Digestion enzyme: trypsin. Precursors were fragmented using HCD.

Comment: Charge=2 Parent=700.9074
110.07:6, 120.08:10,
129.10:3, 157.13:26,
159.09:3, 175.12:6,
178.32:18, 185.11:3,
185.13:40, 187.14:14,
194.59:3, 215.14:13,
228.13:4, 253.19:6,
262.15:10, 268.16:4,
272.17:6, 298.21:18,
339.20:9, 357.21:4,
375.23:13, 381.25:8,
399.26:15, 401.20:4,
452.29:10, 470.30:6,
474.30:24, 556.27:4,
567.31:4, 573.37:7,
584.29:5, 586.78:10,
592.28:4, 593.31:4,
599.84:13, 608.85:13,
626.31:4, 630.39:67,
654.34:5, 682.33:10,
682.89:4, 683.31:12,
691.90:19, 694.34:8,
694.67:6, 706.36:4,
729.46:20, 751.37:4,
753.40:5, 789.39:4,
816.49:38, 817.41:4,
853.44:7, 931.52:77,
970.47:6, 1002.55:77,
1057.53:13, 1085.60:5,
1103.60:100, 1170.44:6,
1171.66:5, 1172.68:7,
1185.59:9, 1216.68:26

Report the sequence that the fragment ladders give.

A neutral mass of 1399.800 Da follows from the precursor at m/z 700.9074 with charge 2+.

Stepping through the y ions from the C-terminus, beginning from water plus a proton (19.018):
y1 175.12: +156.10 = R
y2 262.15: +87.03 = S
y3 375.23: +113.08 = L/I
y4 474.30: +99.07 = V
y5 573.37: +99.07 = V
y6 630.39: +57.02 = G
y7 729.46: +99.07 = V
y8 816.49: +87.03 = S
y9 931.52: +115.03 = D
y10 1002.55: +71.03 = A
y11 1103.60: +101.05 = T
y12 1216.68: +113.08 = L/I
Between the last y ion and the whole peptide (MH+): 184.13 = possibly A + L/I (order not shown)

b ions in order from the N-terminus, measured from a proton (1.007):
b2 185.13: +184.12 = possibly A + L/I (order not shown)
b3 298.21: +113.08 = L/I
b4 399.26: +101.05 = T
b5 470.30: +71.04 = A

Result: <184.12>LTADSVGVVLSR, incomplete where a mass is shown. Leu and Ile weigh the same, so both are written L.

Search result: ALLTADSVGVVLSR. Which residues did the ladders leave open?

The gap of 184.12 is AL, calculated 184.121.
Whole peptide: calculated 1399.803 Da, measured 1399.800.

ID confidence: 0.99
Interpreted peaks: 157.13 (a2+) | 175.12 (y1+) | 185.13 (b2+) | 187.14 (internal LT-CO) | 215.14 (internal LT) | 262.15 (y2+) | 298.21 (b3+) | 375.23 (y3+) | 381.25 (b4-H2O+) | 399.26 (b4+) | 401.20 (internal LTAD) | 452.29 (b5-H2O+) | 470.30 (b5+) | 474.30 (y4+) | 567.31 (b6-H2O+) | 573.37 (y5+) | 599.84 (y12-H2O++) | 608.85 (y12++) | 630.39 (y6+) | 654.34 (b7-H2O+) | 691.90 (precursor-H2O++) | 729.46 (y7+) | 816.49 (y8+) | 931.52 (y9+) | 1002.55 (y10+) | 1085.60 (y11-H2O+) | 1103.60 (y11+) | 1216.68 (y12+)